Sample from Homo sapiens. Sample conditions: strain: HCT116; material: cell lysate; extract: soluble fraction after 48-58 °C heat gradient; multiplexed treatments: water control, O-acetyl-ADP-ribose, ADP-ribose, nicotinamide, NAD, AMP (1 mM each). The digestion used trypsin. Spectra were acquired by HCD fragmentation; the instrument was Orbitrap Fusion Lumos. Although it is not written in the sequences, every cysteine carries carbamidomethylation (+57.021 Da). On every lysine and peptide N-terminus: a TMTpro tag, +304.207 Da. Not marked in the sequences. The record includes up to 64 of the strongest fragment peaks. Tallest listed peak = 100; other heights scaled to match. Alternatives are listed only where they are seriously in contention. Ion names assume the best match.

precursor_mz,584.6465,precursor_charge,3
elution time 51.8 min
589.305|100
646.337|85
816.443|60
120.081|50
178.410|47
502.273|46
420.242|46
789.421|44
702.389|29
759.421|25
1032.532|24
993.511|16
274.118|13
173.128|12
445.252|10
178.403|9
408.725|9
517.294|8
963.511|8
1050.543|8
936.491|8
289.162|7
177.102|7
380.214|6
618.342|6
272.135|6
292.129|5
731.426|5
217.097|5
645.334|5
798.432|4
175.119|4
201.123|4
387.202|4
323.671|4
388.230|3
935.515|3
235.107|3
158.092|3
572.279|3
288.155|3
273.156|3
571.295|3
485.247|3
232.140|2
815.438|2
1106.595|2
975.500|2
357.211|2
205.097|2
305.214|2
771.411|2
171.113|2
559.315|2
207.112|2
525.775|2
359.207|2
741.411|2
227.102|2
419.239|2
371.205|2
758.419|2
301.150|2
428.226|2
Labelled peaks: 120.08 = imm. F, 158.09 = y1-NH3, 171.11 = internal LG, 173.13 = internal SI-CO, 175.12 = y1, 177.10 = internal GF-CO, 201.12 = internal SI, 205.10 = internal GF, 207.11 = internal FS-CO, 217.10 = internal FS-H2O, 227.10 = internal PE, 232.14 = y2, 235.11 = internal FS, 272.14 = y3-NH3, 274.12 = internal GFS-H2O, 288.16 = internal SIS, 289.16 = y3, 292.13 = internal GFS, 301.15 = internal SGGV, 305.21 = tag ion, 371.21 = y4-NH3, 388.23 = y4, 420.24 = b1, 428.23 = y5-NH3, 445.25 = y5, 485.25 = y6-NH3, 502.27 = y6, 517.29 = b2, 571.30 = y7-H2O, 572.28 = y7-NH3, 589.31 = y7, 618.34 = a3, 646.34 = b3, 702.39 = y8, 731.43 = a4, 741.41 = b4-H2O, 759.42 = b4, 771.41 = y9-H2O, 789.42 = y9, 798.43 = b5-H2O, 816.44 = b5, 935.52 = a6, 936.49 = y10, 963.51 = b6, 975.50 = y11-H2O, 993.51 = y11, 1032.53 = b7-H2O, 1050.54 = b7, 1106.60 = y12
Rank 1: DPELGFSISGGVGGR
Estimated confidence: confident, 99%
Competing matches: none in contention
Calculated monoisotopic mass: 1750.9175 Da | Precursor mass error: +0.1 ppm | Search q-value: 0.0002 | Protein match: Erbin (ERBIN, Q96RT1) | Location: 1329-1343 | Measured neutral mass: 1750.918 Da | Stretches of unproven order: none